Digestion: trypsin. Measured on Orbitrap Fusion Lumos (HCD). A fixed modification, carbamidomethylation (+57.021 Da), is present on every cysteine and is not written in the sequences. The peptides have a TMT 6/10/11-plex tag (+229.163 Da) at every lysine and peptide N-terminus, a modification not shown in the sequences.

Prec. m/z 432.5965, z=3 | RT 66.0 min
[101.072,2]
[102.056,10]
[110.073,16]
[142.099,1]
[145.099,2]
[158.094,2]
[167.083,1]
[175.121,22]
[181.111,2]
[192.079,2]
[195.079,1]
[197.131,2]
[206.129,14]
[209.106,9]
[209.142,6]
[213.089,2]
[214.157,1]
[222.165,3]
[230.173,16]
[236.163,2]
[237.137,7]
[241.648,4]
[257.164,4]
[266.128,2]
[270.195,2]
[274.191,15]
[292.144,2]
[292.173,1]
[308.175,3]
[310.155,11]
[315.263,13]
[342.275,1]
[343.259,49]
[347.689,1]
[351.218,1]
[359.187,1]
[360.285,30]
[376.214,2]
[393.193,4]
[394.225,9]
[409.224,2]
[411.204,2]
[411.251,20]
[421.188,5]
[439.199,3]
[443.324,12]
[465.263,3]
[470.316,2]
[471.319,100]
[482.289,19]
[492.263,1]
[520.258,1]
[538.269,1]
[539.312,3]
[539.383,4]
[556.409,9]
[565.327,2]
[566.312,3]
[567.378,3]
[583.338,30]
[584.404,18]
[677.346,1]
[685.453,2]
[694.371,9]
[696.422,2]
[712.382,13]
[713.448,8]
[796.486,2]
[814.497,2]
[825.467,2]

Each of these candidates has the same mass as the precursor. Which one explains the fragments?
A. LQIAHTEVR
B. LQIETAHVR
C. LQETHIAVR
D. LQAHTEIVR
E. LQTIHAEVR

B - LQIETAHVR.

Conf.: high
Labelled peaks:
471.32  b2
343.26  b1
583.34  y5
175.12  y1
411.25  y3
482.29  y4
584.40  b3
230.17  whole tag
110.07  imm. H
274.19  y2
206.13  y3^2+
712.38  y6
315.26  a1
443.32  a2
310.16  internal TAH
102.06  imm. E
694.37  y6-18
556.41  a3
394.23  y3-17
209.11  internal AH
713.45  b4
237.14  internal HV
209.14  internal HV-28
257.16  y2-17
241.65  y4^2+
567.38  b3-17
308.18  internal AHV
566.31  y5-17
439.20  internal ETAH
465.26  y4-17
158.09  y1-17
409.22  internal TAHV
685.45  a4
101.07  imm. Q
292.14  internal TAH-18
181.11  internal AH-28
825.47  y7
796.49  b5-18
814.50  b5
565.33  y5-18
696.42  b4-17
347.69  y6-18^2+
292.17  y5^2+